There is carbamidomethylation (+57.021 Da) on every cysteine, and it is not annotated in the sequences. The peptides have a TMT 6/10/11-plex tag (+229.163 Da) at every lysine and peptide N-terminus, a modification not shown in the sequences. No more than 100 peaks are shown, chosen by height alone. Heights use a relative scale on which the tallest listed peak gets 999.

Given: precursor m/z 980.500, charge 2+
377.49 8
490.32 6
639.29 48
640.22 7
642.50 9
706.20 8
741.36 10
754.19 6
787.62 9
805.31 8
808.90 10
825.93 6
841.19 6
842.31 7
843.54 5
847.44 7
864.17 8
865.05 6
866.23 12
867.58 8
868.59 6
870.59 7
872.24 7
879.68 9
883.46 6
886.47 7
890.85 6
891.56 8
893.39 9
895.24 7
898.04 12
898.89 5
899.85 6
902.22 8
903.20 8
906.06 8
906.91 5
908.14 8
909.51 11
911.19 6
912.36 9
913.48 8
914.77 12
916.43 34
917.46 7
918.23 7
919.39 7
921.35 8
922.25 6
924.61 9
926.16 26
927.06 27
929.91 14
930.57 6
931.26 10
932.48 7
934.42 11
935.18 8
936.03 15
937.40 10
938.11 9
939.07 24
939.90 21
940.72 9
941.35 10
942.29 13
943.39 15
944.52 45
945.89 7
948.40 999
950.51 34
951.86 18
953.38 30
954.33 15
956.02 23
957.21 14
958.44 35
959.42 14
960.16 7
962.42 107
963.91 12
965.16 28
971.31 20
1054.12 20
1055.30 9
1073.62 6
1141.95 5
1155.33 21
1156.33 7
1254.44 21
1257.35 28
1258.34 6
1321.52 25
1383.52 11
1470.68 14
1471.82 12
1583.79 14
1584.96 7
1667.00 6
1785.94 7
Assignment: M[Oxidation]ISEVTGGVSDTISYR, 90%
Modified residues: oxidation on M1
Chemical formula: C80[13C]4H139N20[15N]O30S
Monoisotopic mass: 1958.9822 Da
Share of listed intensity explained: 6%
Cleavages seen: 3 of 15
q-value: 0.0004
Protein: Allograft inflammatory factor 1-like (AIF1L, Q9BQI0)
Position in protein: 91-106
Ion assignments: y5 639.29; y5 iso1 640.22; y11 1155.33; y11 iso1 1156.33; y12 1254.44; b11 1321.52

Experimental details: The sample comes from Homo sapiens. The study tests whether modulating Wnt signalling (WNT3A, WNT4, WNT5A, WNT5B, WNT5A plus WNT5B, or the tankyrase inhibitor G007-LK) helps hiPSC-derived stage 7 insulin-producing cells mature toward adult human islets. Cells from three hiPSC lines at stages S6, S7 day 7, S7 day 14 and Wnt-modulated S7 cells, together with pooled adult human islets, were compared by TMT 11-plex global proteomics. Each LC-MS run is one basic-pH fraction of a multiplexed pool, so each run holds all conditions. Digest: trypsin. The instrument was Orbitrap Fusion, and the fragmentation method was CID. Fragment masses are of low resolution, good to about 0.5 m/z.